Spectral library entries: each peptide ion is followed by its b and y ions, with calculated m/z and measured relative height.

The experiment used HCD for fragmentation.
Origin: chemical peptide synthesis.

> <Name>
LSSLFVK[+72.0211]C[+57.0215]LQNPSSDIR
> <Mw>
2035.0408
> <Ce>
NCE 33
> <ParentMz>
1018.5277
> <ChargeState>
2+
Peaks
(175.12 242) = y1
(201.12 137) = b2
(288.16 165) = b3
(288.20 999) = y2
(401.24 93) = b4
(403.23 70) = y3
(490.26 50) = y4
(548.31 74) = b5
(577.29 67) = y5
(647.38 68) = b6
(674.35 906) = y6
(788.39 509) = y7
(916.45 383) = y8
(1029.53 391) = y9
(1546.79 355) = b13
//

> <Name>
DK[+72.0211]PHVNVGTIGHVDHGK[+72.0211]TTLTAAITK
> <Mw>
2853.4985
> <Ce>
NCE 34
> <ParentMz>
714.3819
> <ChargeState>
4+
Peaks
(147.11 665) = y1
(248.16 999) = y2
(288.15 62) = b7(3+)
(316.15 376) = b2
(361.24 95) = y3
(382.19 132) = b6(2+)
(432.28 134) = y4
(503.32 164) = y5
(510.76 51) = b9(2+)
(550.26 124) = b4
(555.64 57) = y15(3+)
(604.37 413) = y6
(645.99 94) = b17(3+)
(649.33 181) = b5
(713.36 104) = b19(3+)
(714.89 987) = y13(2+)
(717.45 220) = y7
(763.37 172) = b6
(764.42 63) = y14(2+)
(771.39 69) = b14(2+)
(808.42 61) = b22(3+)
(818.50 207) = y8
(832.95 71) = y15(2+)
(847.13 180) = y24(3+)
(861.46 355) = y16(2+)
(868.43 93) = b16(2+)
(918.00 146) = y17(2+)
(919.46 130) = b8
(919.55 336) = y9
(968.53 100) = y18(2+)
(997.04 190) = y19(2+)
(1020.51 224) = b9
(1103.59 150) = y21(2+)
(1153.13 125) = y22(2+)
(1176.68 122) = y11
//

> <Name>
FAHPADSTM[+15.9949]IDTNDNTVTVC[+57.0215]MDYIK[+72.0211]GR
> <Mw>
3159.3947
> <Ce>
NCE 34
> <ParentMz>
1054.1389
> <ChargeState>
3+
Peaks
(175.12 295) = y1
(232.14 513) = y2
(356.17 917) = b3
(432.26 552) = y3
(487.71 87) = b9(2+)
(524.26 66) = b5
(545.34 414) = y4
(639.29 183) = b6
(708.40 999) = y5
(726.32 75) = b7
(766.82 60) = b14(2+)
(823.43 626) = y6
(827.37 133) = b8
(874.37 134) = b16(2+)
(954.47 727) = y7
(974.40 428) = b9
(1087.49 506) = b10
(1202.51 248) = b11
(1303.56 140) = b12
(1417.61 70) = b13
(1532.63 91) = b14
//

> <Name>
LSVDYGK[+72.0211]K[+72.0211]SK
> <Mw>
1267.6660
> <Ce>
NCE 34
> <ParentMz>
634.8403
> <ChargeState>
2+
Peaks
(147.11 186) = y1
(201.12 410) = b2
(234.14 100) = y2
(300.19 38) = b3
(415.22 84) = b4
(427.73 80) = y6(2+)
(434.26 328) = y3
(634.38 62) = y4
(691.40 686) = y5
(854.46 727) = y6
(969.49 999) = y7
(1068.56 362) = y8
(1155.59 416) = y9
//

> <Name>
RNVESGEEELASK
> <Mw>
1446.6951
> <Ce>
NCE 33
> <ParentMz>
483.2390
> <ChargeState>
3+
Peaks
(147.11 897) = y1
(234.14 550) = y2
(271.15 358) = b2
(305.18 602) = y3
(370.22 999) = b3
(418.27 331) = y4
(499.26 876) = b4
(547.31 360) = y5
(572.27 98) = b10(2+)
(586.29 364) = b5
(643.32 651) = b6
(676.35 571) = y6
(772.36 370) = b7
(805.39 178) = y7
(862.42 193) = y8
(901.40 147) = b8
(949.45 242) = y9
(1030.44 113) = b9
//

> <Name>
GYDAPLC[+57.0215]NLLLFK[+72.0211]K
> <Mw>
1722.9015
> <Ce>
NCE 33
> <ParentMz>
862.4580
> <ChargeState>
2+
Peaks
(147.11 127) = y1
(221.09 442) = b2
(336.12 999) = b3
(347.23 379) = y2
(407.16 76) = b4
(494.30 342) = y3
(504.21 33) = b5
(607.38 276) = y4
(720.47 189) = y5
(833.55 85) = y6
(947.59 127) = y7
//

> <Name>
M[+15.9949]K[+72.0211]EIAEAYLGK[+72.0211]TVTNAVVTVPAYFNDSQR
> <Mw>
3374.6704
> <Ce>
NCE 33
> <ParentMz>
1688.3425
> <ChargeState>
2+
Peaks
(175.12 73) = y1
(348.16 85) = b2
(390.21 122) = y3
(477.20 103) = b3
(590.29 66) = b4
(619.28 40) = y5
(661.32 79) = b5
(766.35 49) = y6
(861.40 81) = b7
(1097.50 999) = y9
(1196.57 128) = y10
(1297.62 239) = y11
(1396.69 151) = y12
(1495.73 84) = b12
(1495.75 84) = y13
(1781.88 92) = y16
//

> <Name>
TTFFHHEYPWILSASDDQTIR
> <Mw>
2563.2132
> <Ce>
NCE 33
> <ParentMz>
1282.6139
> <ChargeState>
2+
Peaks
(175.12 200) = y1
(288.20 92) = y2
(350.17 107) = b3
(517.31 571) = y4
(632.34 347) = y5
(634.30 421) = b5
(771.36 348) = b6
(834.40 87) = y7
(900.40 553) = b7
(905.43 125) = y8
(992.46 299) = y9
(1034.50 61) = y17(2+)
(1063.46 329) = b8
(1105.55 396) = y10
(1218.63 112) = y11
(1404.71 71) = y12
(1501.76 999) = y13
(1664.83 402) = y14
(1793.87 252) = y15
(1930.93 260) = y16
//

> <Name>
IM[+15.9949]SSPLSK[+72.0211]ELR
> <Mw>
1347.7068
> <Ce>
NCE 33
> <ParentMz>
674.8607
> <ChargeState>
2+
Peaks
(175.12 271) = y1
(261.13 303) = b2
(288.20 92) = y2
(457.77 98) = y7(2+)
(532.24 75) = b5
(617.36 32) = y4
(704.39 204) = y5
(817.48 45) = y6
(914.53 783) = y7
(1001.56 198) = y8
(1088.59 999) = y9
(1235.63 46) = y10
//

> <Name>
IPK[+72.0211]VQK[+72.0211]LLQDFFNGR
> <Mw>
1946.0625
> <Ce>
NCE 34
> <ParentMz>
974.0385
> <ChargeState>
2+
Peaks
(175.12 144) = y1
(211.14 118) = b2
(232.14 113) = y2
(346.18 151) = y3
(411.26 999) = b3
(493.25 154) = y4
(510.33 271) = b4
(638.39 131) = b5
(640.32 682) = y5
(755.35 302) = y6
(838.50 220) = b6
(883.41 439) = y7
(917.50 241) = y14(2+)
(951.59 122) = b7
(996.49 712) = y8
(1109.57 711) = y9
(1309.69 546) = y10
(1437.75 738) = y11
(1536.82 659) = y12
(1736.93 200) = y13
(1833.99 33) = y14
//